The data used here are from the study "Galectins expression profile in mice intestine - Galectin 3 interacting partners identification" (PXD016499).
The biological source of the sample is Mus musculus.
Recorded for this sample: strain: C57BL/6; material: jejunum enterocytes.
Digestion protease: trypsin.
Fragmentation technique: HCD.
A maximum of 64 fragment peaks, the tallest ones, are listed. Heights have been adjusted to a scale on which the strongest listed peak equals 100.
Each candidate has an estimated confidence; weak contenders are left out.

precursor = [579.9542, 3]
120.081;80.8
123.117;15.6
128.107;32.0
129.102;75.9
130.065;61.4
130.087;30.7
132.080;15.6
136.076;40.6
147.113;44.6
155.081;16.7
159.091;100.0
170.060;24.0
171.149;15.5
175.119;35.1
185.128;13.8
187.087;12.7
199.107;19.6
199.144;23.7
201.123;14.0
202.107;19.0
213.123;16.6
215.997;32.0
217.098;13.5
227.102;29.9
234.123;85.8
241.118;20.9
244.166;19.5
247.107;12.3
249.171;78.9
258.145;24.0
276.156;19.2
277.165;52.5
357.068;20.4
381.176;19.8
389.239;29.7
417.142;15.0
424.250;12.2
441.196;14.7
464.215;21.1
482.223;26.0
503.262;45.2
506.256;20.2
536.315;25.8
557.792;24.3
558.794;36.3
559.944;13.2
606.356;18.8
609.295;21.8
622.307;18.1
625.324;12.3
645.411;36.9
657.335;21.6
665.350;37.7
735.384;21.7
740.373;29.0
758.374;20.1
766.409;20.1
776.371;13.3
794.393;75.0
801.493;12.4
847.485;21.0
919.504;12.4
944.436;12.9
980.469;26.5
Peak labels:
m/z 147.113: y1 +K
m/z 276.156: y2 +E
m/z 389.239: y3 +L
m/z 665.350: y5 +EF
m/z 794.393: y6 +E
m/z 980.469: y7 +W
m/z 277.165: b2 +[Delta:H(2)C(2)]-IH
m/z 503.262: b4 +PE
m/z 657.335: b6 +PG
m/z 129.102: y1-H2O
m/z 130.087: y1-NH3
m/z 258.145: y2-H2O
m/z 482.223: y7-NH3^2
m/z 609.295: y10-H2O^2
m/z 740.373: b7-H2O
m/z 249.171: a2
m/z 155.081: internal PG
m/z 199.107: internal PE-CO
m/z 227.102: internal PE
m/z 381.176: internal PEPG
m/z 120.081: F immonium
m/z 159.091: W immonium
Peptide: [Delta:H(2)C(2)]-IHPEPGTWEEFLEK - 85%
Modified residues: an acetaldehyde adduct on the N-terminus
Monoisotopic mass: 1736.8410 Da
Intensity explained: 49%
Bonds covered: 9 of 13
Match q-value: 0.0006
Protein: Sulfotransferase 1 family member D1 (Sult1d1, Q3UZZ6)
Position in protein: 148-161